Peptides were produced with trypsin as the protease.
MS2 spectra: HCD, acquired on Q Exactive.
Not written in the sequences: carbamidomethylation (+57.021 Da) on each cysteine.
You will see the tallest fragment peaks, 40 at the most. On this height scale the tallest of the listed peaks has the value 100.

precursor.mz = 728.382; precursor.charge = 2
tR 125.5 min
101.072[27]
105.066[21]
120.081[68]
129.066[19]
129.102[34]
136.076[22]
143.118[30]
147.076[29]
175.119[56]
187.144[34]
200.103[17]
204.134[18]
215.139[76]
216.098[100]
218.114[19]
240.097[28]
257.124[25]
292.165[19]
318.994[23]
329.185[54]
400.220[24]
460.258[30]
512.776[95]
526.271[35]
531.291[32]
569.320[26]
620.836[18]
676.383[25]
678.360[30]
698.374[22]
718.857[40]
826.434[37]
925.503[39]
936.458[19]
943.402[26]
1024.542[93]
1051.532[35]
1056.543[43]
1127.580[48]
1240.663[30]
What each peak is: 175.119 -> y1+, 698.374 -> y5+, 826.434 -> y6+, 925.503 -> y7+, 1056.543 -> y8+, 1127.580 -> y9+, 1240.663 -> y10+, 620.836 -> y10++, 216.098 -> b2+, 329.185 -> b3+, 400.220 -> b4+, 101.072 -> imm. Q
Best candidate: SQLAMVQTHWVR (99%)
PTMs: none
Formula: C64H102N20O17S
Monoisotopic mass: 1454.7453 Da
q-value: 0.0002
Measured neutral mass: 1454.749 Da
Order not fixed by the main ion series: S1-Q2, T8-V11